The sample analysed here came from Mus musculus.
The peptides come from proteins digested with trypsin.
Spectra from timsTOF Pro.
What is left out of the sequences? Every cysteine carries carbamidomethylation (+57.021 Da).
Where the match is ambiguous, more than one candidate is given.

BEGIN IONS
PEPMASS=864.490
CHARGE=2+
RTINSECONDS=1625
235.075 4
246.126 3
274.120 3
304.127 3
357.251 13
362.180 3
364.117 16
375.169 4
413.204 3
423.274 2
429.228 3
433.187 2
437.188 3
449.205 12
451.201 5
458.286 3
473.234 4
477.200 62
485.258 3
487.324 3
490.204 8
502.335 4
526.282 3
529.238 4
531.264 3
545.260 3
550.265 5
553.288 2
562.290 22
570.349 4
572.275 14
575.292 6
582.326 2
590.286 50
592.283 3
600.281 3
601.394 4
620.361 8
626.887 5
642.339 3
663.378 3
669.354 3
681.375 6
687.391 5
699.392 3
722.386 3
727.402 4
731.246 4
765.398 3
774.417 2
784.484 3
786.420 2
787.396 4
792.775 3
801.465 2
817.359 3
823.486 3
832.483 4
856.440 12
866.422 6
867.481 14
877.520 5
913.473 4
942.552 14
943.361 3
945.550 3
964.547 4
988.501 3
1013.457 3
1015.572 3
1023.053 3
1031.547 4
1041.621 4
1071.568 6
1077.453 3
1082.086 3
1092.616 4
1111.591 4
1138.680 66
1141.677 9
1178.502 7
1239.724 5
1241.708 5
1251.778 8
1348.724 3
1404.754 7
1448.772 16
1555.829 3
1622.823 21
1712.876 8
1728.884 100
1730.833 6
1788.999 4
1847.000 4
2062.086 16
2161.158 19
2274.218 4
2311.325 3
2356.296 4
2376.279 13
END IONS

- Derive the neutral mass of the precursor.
  The expression (m/z − 1.00728) × 2 evaluates to 1726.965 Da.

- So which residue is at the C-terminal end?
  Lysine [K].

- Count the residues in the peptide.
  Residues: 16.

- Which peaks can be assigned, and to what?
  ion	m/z
y3	357.251
y7	784.484
y9	942.552
y10	1041.621
y11	1138.680
y12	1251.778
b2	235.075
b3	364.117
b4	477.200
b5	590.286
b7	786.420
b4-CH4SO	413.204
b5-H2O	572.275
a4	449.205
a5	562.290
parent-CH4SO(2+)	832.483
int. PVGTLN	582.326

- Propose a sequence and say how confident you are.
  SM[Oxidation]EILPVGTLNVTLPK
Probability: 99%

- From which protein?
  Oxysterol-binding protein-related protein 6 (Osbpl6, Q8BXR9), residues 729 to 744.